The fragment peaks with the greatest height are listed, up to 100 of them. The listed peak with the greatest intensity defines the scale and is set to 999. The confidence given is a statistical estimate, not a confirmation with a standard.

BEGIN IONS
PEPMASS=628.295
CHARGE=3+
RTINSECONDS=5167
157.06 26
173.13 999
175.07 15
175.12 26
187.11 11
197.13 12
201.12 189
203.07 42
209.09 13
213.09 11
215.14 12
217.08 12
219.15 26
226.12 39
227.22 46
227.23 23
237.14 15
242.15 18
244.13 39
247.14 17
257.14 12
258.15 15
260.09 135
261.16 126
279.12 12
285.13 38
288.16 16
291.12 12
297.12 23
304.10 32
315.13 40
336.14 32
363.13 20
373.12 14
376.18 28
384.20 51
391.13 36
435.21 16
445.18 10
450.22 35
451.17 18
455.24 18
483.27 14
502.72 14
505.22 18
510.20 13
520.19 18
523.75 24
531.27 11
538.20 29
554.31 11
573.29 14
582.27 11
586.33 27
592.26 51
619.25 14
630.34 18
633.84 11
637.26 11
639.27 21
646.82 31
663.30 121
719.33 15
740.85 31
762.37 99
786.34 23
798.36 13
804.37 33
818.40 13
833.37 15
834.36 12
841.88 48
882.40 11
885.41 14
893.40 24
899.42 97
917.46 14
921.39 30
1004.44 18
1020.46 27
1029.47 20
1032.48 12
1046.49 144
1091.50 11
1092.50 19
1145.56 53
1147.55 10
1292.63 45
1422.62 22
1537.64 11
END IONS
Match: SLSDGMFVFHVASEDNK
ID confidence: very high
Modified residues: none
Monoisotopic mass: 1881.8567 Da
Matched intensity: 77%
Protein: Unconventional myosin-Ic (myo1cb, A0A286Y9H2)
Species: Danio rerio
Neutral mass: 1881.863 Da
Cleavage: one end was not made by the enzyme
Residues the ladder does not order: S1-L2, G5-M6, N16-K17
Fragment assignments: y2 (261.16) | y3 (376.18) | y4 (505.22) | y5 (592.26) | y6 (663.30) | y7 (762.37) | y8 (899.42) | y8^2+ (450.22) | y9 (1046.49) | y9^2+ (523.75) | y10 (1145.56) | y10^2+ (573.29) | y11 (1292.63) | y11^2+ (646.82) | y13^2+ (740.85) | y14^2+ (798.36) | y15^2+ (841.88) | b2 (201.12) | b3 (288.16) | y2-NH3 (244.13) | y8-NH3 (882.40) | y9-NH3 (1029.47) | y15-NH3^2+ (833.37) | a2 (173.13) | int(SD-CO) (175.07) | int(SD) (203.07) | int(SE) (217.08) | int(FV-CO) (219.15) | int(HV) (237.14) | int(FV) (247.14) | int(FH-CO) (257.14) | int(VAS) (258.15) | int(SDG) (260.09) | int(MF) (279.12) | int(FH) (285.13) | int(DGM) (304.10) | int(GMF) (336.14) | int(VFH) (384.20) | int(SDGM) (391.13) | int(GMFV) (435.21) | int(DGMF) (451.17) | int(FHVA) (455.24) | int(VFHV) (483.27) | int(FVFH) (531.27)

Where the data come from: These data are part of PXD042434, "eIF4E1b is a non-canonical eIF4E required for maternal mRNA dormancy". The material is from Danio rerio. Proteins were proteolysed with trypsin. Peptides were fragmented with HCD.